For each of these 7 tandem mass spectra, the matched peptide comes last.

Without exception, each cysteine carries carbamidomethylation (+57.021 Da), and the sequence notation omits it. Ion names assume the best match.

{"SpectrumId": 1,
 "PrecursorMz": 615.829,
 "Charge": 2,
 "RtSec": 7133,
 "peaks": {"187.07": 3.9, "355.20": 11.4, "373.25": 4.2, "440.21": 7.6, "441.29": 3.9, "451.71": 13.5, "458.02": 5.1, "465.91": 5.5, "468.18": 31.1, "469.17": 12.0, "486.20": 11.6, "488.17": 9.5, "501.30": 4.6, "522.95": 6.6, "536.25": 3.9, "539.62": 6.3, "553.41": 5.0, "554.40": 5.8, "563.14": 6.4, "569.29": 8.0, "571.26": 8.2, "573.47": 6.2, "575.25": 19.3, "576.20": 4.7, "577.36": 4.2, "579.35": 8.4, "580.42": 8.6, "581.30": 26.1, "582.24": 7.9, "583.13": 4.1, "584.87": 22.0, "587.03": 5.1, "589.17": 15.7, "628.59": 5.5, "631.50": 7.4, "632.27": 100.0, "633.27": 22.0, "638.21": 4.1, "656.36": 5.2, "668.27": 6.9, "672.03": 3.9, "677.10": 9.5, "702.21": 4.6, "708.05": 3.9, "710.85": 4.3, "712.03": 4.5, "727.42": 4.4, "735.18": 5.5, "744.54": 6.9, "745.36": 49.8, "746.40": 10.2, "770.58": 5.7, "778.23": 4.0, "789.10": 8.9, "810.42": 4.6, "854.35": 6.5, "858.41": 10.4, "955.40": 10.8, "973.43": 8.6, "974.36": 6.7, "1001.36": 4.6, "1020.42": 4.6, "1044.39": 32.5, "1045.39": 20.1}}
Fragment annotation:
y(4) 488.17
y(5) +S 575.25
y(6) +G 632.27
y(7) +L 745.36
y(8) +L 858.41
y(9) +D 973.43
y(10) +A 1044.39
b(2) +SV 187.07
b(5) +ADL 486.20
b(7) +LG 656.36
y(7)-H2O 727.42
y(9)-H2O 955.40
b(4)-H2O 355.20
b(5)-H2O 468.18
b(6)-H2O 581.30
b(7)-H2O 638.21
b(10)-H2O 1001.36
a(6) 571.26
b(5)-H2O M+1 469.17
y(5) M+1 576.20
b(6)-H2O M+1 582.24
y(6) M+1 633.27
y(7) M+1 746.40
y(9) M+1 974.36
y(10) M+1 1045.39
Suggested sequence: SVADLLGSFEGK(+8.01)
How sure: very high, 99%

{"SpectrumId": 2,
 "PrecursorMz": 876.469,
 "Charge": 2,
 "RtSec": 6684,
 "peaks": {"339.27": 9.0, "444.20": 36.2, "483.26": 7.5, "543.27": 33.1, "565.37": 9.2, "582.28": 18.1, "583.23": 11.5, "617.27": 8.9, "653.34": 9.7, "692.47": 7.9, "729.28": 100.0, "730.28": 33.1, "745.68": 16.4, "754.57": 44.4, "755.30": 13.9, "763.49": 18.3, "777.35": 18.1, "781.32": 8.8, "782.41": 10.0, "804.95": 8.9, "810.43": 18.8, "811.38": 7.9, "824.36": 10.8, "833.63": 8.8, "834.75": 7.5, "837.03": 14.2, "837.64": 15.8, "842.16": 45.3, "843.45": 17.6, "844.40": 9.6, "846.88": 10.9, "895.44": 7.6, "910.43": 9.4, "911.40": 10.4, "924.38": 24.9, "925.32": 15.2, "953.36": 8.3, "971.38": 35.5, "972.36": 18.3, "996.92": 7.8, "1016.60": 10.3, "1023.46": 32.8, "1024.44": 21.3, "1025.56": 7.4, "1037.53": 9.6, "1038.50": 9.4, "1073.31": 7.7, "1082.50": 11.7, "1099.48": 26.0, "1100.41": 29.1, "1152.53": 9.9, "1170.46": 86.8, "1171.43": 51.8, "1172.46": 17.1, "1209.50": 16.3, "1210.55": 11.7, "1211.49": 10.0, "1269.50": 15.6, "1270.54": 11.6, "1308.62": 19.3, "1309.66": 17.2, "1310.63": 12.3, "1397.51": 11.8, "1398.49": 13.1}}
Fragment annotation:
y(3) +CEK(+8.01) 444.20
y(4) +V 543.27
y(5) +W 729.28
y(6) +I 842.16
y(7) +E 971.38
y(8) +Q 1099.48
y(9) +A 1170.46
y(10) +V 1269.50
y(11) +Q 1397.51
b(4) 483.26
b(5) +V 582.28
b(6) +A 653.34
b(7) +Q 781.32
b(8) +E 910.43
b(9) +I 1023.46
b(10) +W 1209.50
b(11) +V 1308.62
y(6)-H2O 824.36
y(7)-H2O 953.36
y(12)²⁺ or b(7)-H2O 763.49
y(5) M+1 730.28
y(7) M+1 972.36
b(9) M+1 1024.44
y(9) M+1 1171.43
b(10) M+1 1210.55
y(10) M+1 1270.54
b(11) M+1 1309.66
Suggested sequence: LIQQVAQEIWVCEK(+8.01)
How sure: very high, 99%

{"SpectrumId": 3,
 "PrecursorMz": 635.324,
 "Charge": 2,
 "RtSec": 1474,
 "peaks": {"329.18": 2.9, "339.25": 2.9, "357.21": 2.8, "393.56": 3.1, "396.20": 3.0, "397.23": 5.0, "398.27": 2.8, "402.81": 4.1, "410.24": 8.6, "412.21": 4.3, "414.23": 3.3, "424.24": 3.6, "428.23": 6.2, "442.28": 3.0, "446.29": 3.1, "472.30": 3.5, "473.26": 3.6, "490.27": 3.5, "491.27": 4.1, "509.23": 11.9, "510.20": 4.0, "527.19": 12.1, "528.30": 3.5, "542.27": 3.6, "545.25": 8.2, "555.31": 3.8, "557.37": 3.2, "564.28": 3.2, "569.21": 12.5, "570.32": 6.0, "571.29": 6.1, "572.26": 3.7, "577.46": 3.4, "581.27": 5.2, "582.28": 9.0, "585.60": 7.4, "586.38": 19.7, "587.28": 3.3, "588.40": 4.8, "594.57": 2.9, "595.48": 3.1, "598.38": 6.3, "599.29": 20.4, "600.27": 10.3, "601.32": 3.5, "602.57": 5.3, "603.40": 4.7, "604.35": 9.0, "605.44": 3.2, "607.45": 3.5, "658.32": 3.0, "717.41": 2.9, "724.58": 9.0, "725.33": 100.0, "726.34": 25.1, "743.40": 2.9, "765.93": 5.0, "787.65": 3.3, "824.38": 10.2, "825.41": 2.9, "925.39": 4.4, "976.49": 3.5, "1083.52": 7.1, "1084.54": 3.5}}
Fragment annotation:
y(4) 412.21
y(5) +D 527.19
y(7) +PT 725.33
y(8) +V 824.38
y(9) +T 925.39
y(11) +AS 1083.52
b(5) 446.29
b(6) +V 545.25
b(8) +PT 743.40
y(5)-H2O 509.23
b(5)-H2O 428.23
y(5) M+1 528.30
y(7) M+1 726.34
y(8) M+1 825.41
y(11) M+1 1084.54
Suggested sequence: VSASTVPTDGSSR(+6.02)
How sure: very high, 99%

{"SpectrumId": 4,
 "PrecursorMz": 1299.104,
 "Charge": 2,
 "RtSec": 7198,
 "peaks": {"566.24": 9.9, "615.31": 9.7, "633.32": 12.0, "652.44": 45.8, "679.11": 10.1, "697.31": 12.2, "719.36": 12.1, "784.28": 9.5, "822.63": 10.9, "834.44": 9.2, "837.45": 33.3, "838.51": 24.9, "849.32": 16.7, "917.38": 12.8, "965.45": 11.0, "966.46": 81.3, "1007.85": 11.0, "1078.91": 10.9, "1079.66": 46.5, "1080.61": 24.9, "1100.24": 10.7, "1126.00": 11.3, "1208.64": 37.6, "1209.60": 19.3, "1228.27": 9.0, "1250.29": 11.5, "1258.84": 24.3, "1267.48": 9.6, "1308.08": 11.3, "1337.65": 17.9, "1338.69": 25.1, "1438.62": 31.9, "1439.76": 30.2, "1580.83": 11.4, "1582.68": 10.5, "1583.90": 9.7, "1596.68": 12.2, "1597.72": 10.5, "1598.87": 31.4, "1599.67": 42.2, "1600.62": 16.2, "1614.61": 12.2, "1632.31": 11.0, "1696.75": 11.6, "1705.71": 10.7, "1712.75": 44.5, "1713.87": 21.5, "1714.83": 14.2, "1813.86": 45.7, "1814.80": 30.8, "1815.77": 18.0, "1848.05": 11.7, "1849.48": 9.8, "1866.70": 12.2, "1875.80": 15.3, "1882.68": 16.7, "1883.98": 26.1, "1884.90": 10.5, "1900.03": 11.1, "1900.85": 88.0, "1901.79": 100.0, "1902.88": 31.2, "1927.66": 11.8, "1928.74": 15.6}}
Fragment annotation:
y(6) 652.44
y(8) +NA 837.45
y(9) +E 966.46
y(10) +L 1079.66
y(11) +E 1208.64
y(12) +E 1337.65
y(13) +T 1438.62
y(14) +C 1598.87
y(15) +N 1712.75
y(16) +T 1813.86
y(17) +S 1900.85
b(6) 697.31
b(7) +S 784.28
b(5)-H2O 566.24
b(14)-NH3 1614.61
b(17)-H2O 1927.66
b(17)-NH3 1928.74
y(10) M+1 1080.61
y(11) M+1 1209.60
y(13) M+1 1439.76
y(15) M+1 1713.87
y(16) M+1 1814.80
y(17) M+1 1901.79
Suggested sequence: SFDSM(+15.99)ISTNCTEELENAGVEVLK(+8.01)
How sure: very high, 99%

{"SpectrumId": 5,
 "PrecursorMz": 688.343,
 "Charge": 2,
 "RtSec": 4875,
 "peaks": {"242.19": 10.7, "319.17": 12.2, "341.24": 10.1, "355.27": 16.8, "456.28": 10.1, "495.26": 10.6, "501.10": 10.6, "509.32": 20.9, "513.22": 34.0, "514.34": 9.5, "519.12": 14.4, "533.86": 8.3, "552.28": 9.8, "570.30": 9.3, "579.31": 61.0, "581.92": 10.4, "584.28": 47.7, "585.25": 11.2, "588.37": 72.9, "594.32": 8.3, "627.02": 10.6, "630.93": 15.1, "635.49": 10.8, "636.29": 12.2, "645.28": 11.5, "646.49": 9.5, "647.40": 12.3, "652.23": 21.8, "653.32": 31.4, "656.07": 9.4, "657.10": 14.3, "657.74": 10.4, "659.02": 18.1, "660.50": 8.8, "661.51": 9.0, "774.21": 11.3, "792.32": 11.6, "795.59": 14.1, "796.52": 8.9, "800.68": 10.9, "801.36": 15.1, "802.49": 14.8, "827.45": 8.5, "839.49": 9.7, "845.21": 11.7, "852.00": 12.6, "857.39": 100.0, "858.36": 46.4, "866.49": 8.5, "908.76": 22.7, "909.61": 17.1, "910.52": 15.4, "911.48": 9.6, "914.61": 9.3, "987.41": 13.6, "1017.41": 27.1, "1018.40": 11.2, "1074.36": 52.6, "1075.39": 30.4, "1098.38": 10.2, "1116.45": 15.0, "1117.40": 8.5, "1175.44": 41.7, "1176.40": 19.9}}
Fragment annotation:
y(2) +SK(+8.01) 242.19
y(3) +I 355.27
y(4) +T 456.28
y(5) +G 513.22
y(6) +A 584.28
y(8) +WS 857.39
y(9) +C 1017.41
y(9)²⁺ 509.32
y(10) +G 1074.36
y(11) +T 1175.44
y(11)²⁺ 588.37
b(5) 519.12
b(7) +WS 792.32
y(5)-H2O 495.26
y(11)-H2O²⁺ 579.31
b(5)-H2O 501.10
b(7)-H2O 774.21
b(8)-H2O 845.21
b(11)-H2O 1116.45
y(5) M+1 514.34
y(6) M+1 585.25
y(8) M+1 858.36
y(9) M+1 1018.40
y(10) M+1 1075.39
b(11)-H2O M+1 1117.40
y(11) M+1 1176.40
Suggested sequence: SLTGCWSAGTISK(+8.01)
How sure: very high, 99%

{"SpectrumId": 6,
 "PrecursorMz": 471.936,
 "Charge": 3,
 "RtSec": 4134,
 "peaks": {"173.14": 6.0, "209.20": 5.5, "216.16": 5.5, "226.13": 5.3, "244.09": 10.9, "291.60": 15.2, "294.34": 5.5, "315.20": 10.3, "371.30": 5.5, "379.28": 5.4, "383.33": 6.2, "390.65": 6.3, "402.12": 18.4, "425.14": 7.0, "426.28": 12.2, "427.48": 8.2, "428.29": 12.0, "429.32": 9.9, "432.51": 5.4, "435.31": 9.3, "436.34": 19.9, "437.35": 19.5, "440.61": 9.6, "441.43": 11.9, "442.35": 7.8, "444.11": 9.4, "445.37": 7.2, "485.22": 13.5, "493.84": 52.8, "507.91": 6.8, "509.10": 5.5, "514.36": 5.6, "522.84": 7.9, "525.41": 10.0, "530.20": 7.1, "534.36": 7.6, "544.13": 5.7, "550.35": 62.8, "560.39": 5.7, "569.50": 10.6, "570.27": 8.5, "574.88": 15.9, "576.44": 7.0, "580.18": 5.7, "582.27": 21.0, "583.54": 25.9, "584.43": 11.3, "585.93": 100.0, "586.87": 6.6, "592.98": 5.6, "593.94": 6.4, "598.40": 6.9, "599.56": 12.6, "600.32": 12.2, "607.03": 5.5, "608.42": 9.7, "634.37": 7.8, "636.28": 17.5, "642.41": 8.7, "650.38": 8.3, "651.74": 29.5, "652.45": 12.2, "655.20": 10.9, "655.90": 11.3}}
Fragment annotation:
y(2) +LR(+6.02) 294.34
y(8)²⁺ 493.84
y(9)²⁺ +I 550.35
y(10)²⁺ +A 585.93
y(11)²⁺ +E 650.38
b(2) +NE 244.09
b(3) +A 315.20
b(4) +I 428.29
b(2)-H2O 226.13
a(2) 216.16
Suggested sequence: NEAISQQLHVLR(+6.02)
How sure: very high, 98%

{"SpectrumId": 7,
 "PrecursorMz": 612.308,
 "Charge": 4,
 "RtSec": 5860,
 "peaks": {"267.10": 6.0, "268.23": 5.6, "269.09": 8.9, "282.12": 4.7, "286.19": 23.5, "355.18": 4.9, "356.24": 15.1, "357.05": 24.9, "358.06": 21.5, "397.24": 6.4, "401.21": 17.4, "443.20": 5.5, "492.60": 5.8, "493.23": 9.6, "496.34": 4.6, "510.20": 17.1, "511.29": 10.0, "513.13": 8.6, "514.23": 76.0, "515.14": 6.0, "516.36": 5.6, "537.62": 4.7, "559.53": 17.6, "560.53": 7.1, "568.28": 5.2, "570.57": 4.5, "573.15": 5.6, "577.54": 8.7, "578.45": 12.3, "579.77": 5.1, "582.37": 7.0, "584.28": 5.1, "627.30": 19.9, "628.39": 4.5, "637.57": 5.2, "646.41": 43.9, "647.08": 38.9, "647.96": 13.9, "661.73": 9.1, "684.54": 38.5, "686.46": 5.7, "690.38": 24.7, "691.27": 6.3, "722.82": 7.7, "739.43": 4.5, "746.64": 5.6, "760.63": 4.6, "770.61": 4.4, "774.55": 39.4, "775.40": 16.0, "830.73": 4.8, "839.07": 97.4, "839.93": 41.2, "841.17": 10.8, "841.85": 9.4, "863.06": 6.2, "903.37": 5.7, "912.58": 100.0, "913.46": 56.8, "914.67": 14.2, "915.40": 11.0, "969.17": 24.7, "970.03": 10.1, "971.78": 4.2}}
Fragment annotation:
y(2) +TR(+6.02) 282.12
y(3) +D 397.24
y(4) +I 510.20
y(6) +FI 770.61
b(13)²⁺ 690.38
b(15)²⁺ +PA 774.55
b(16)²⁺ +E 839.07
b(17)²⁺ +F 912.58
b(18)²⁺ +I 969.17
b(18)³⁺ 646.41
b(4)-NH3 355.18
a(5) 401.21
y(4)-NH3 or b(14)³⁺ 493.23
Suggested sequence: VSGQGLHEGHTFEPAEFIIDTR(+6.02)
How sure: high, 85%

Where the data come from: The biological source of the sample is Homo sapiens. SILAC-labelled (light/medium/heavy) RPE-1 cells lysed in NP40 buffer; GFP nanotrap immunoisolation; pooled beads eluted in LDS buffer; SDS-PAGE separation; LC-MS/MS on LTQ Orbitrap Velos. Sample conditions: strain: RPE-1; material: cell lysate; extract: GFP nanotrap immunoprecipitation; silac channels: GFP (light), GFP-SNX3 (medium), GFP-SNX12 (heavy). Protease for the digest: trypsin. Peptides were fragmented with CID and the spectra were recorded on LTQ Orbitrap Velos. MS2 resolution: low (0.5 m/z tolerance).